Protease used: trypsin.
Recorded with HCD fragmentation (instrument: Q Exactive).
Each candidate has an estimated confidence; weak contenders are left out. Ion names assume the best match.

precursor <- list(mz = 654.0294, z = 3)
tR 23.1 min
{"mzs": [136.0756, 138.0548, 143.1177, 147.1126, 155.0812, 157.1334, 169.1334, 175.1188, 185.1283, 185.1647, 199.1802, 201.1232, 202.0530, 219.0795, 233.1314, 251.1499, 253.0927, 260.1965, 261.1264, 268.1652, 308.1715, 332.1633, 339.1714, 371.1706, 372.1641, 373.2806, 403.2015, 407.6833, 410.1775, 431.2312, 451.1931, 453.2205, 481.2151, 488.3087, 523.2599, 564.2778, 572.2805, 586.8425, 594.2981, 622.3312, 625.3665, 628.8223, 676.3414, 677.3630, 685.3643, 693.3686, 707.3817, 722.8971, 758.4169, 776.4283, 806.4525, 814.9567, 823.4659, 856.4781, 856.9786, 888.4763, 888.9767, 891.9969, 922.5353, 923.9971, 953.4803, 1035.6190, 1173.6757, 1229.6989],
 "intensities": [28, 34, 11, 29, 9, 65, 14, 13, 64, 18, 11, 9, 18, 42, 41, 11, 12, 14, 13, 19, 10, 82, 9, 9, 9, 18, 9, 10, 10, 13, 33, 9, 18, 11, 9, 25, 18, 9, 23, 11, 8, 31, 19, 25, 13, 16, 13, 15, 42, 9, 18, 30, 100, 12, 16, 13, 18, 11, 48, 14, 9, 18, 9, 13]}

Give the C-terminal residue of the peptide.
K (lysine).

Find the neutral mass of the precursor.
The value is 1959.066 Da, the product of (m/z − 1.00728) and 3.

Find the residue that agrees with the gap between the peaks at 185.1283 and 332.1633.
The gap is 147.0350, which matches methionine (M) with oxidation, residue mass 147.0354.

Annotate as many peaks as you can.
147.1126 = y1 +K; 260.1965 = y2 +I; 373.2806 = y3 +L; 488.3087 = y4 +D; 625.3665 = y5 +H; 823.4659 = y7 +PT; 922.5353 = y8 +V; 1035.6190 = y9 +I; 586.8425 = y10^2 +H; 1229.6989 = y11 +G; 722.8971 = y13^2 +SQ; 758.4169 = y14^2 +A; 814.9567 = y15^2 +I; 888.4763 = y16^2 +M[Oxidation]; 923.9971 = y17^2 +A; 185.1283 = b2 +IA; 332.1633 = b3 +M[Oxidation]; 856.4781 = y16-CH4SO^2; 891.9969 = y17-CH4SO^2; 268.1652 = b3-CH4SO; 157.1334 = a2; 219.0795 = int. AM[Oxidation]; 233.1314 = int. M[Oxidation]I-CO; 251.1499 = int. HI; 253.0927 = int. HD; 261.1264 = int. M[Oxidation]I; 308.1715 = int. GHI; 403.2015 = int. AM[Oxidation]IA; 410.1775 = int. SQGH; 451.1931 = int. PTHD; 564.2778 = int. PTHDL; 677.3630 = int. PTHDLI; 856.9786 = y16-CH4SO^2+i; 888.9767 = y16^2+i

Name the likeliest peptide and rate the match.
IAM[Oxidation]IASQGHIVPTHDLIK (0.99)

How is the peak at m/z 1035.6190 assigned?
mz=1035.6190; ion=y9; description=the last 9 residues (IVPTHDLIK), charge 1+

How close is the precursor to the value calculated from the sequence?
A theoretical m/z of 654.0277 puts the error at +2.7 ppm.

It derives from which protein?
Methionine aminopeptidase (map, C7G8Q5), residues 30 to 47.

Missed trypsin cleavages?
Zero missed sites.